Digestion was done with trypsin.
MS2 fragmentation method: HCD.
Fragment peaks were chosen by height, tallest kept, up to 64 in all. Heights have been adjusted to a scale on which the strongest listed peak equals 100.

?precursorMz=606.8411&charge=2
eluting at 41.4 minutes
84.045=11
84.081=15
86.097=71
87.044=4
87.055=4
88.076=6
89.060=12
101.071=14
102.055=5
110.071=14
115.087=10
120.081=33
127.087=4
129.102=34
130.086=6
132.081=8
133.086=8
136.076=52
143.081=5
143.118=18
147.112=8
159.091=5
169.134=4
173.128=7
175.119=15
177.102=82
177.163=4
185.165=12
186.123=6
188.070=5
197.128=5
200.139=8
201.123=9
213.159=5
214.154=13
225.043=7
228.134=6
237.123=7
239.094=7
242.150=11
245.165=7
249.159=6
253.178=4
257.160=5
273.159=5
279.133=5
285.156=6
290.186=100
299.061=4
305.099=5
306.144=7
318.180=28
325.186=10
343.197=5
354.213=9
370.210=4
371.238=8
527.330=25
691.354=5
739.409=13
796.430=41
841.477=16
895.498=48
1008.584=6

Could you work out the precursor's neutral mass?
In daltons, 1211.668, from (m/z − 1.00728) × 2.

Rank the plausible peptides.
- [Carbamidomethyl]-FLVGPDGVPVR - 0.85
- none of these - 0.15

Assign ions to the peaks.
[(290.186, "a2"), (177.102, "a1"), (86.097, "imm(L/I)"), (895.498, "y9"), (796.430, "y8"), (120.081, "imm(F)"), (318.180, "b2"), (527.330, "y5"), (175.119, "y1"), (739.409, "y7"), (185.165, "int. LV-CO"), (354.213, "y3-NH3"), (371.238, "y3"), (1008.584, "y10"), (197.128, "int. VP"), (257.160, "y2-NH3"), (213.159, "int. LV"), (370.210, "y7++"), (169.134, "int. VP-CO")]

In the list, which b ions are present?
b2.